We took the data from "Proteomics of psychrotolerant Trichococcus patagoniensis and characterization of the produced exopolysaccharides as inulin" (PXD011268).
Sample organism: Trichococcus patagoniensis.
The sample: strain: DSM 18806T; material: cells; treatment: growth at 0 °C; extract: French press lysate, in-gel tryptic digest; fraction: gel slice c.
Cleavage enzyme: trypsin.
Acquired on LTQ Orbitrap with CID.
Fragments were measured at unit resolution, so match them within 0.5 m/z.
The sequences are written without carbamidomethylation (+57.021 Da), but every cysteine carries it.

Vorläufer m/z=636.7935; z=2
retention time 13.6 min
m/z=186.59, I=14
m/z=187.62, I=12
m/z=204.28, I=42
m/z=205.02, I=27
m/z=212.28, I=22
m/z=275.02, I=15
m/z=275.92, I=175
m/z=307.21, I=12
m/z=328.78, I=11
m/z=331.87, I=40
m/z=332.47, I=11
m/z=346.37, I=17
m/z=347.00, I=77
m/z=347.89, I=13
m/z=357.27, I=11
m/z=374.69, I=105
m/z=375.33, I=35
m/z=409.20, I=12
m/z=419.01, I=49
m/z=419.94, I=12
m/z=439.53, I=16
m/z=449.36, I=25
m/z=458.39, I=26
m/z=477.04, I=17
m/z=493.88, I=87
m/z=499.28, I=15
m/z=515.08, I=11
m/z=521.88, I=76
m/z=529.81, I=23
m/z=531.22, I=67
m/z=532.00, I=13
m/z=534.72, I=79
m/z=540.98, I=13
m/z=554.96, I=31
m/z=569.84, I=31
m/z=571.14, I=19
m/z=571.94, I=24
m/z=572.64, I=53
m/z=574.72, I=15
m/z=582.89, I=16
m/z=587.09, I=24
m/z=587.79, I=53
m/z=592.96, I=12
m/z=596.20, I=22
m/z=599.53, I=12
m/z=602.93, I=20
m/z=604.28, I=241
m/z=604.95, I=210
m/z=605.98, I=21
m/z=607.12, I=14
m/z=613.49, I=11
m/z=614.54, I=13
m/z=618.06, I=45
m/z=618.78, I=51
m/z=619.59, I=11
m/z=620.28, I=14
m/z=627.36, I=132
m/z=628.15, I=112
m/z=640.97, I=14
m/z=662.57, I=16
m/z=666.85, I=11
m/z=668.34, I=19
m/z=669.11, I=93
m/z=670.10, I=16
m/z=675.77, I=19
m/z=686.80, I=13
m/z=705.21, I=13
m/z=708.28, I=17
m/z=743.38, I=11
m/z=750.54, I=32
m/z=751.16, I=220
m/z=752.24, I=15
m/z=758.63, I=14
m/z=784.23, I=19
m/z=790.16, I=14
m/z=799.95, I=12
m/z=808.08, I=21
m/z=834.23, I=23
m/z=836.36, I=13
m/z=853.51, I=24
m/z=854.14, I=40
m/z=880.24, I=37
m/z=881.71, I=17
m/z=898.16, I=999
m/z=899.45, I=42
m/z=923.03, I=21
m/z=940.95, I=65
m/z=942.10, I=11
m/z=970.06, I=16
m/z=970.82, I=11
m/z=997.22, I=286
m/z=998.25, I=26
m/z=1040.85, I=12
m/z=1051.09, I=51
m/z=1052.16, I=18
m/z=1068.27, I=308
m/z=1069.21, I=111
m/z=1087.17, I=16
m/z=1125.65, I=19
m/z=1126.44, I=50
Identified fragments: y4 = 331.87, y5 = 419.01, y7 = 604.28, y8 = 751.16, y9 = 898.16, y10 = 997.22, y11 = 1068.27, y11++ = 534.72, b3 = 275.92, b5 = 521.88, b6 = 669.11, b8 = 854.14, y7-NH3 = 587.09, y9-H2O = 880.24, a4 = 347.00, a5 = 493.88, parent-H2O++ = 627.36, y5 isotope = 419.94, b6 isotope = 670.10, y8 isotope = 752.24
Candidates:
1. GM(+15.99)AVFM(+15.99)GQSGAGK (99%)
PTMs: oxidation on M2 and oxidation on M6; Backbone bonds with an ion: 7 of 12; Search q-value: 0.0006; Source protein: Small ribosomal subunit biogenesis GTPase RsgA (rsgA, A0A2T5IRG3); Organism: Trichococcus patagoniensis; Observed mass: 1271.572 Da; Order not fixed by the main ion series: G1-M2, G7-Q8, G10-K13